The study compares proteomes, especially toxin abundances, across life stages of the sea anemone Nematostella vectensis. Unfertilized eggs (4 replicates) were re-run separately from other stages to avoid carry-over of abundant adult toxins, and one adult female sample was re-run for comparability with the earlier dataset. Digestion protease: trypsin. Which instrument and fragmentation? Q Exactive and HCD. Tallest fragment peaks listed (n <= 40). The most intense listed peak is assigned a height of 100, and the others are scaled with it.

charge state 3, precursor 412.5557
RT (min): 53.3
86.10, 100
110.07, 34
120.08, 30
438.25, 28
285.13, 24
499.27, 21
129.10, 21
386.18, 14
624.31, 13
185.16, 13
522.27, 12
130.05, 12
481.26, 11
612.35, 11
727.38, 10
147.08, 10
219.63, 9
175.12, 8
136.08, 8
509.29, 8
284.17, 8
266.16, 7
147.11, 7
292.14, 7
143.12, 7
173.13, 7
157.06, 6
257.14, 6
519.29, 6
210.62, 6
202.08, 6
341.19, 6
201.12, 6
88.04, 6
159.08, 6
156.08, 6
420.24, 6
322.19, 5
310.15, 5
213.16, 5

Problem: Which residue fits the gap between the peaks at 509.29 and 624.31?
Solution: The gap equals 115.02 and corresponds to aspartate (D), which has a residue mass of 115.03.

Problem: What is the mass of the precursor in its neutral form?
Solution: The neutral mass is 1234.645 Da, from (m/z − 1.00728) × 3.

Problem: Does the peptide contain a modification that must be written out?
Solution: No, none.

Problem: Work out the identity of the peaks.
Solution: 86.10 is immonium L/I, 88.04 is immonium D, 110.07 is immonium H, 120.08 is immonium F, 129.10 is y1-H2O, 147.11 is y1, 219.63 is y4(2+), 257.14 is a2, 266.16 is y2-H2O, 284.17 is y2, 285.13 is b2, 292.14 is PGH internal, 341.19 is y3, 386.18 is b3, 438.25 is y4, 481.26 is b4-H2O, 499.27 is b4, 509.29 is y5, 612.35 is b5, 624.31 is y6, 727.38 is b6

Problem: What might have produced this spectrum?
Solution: HFTLLDAPGHK, probability 0.99

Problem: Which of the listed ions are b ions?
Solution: b2, b3, b4, b5 and b6.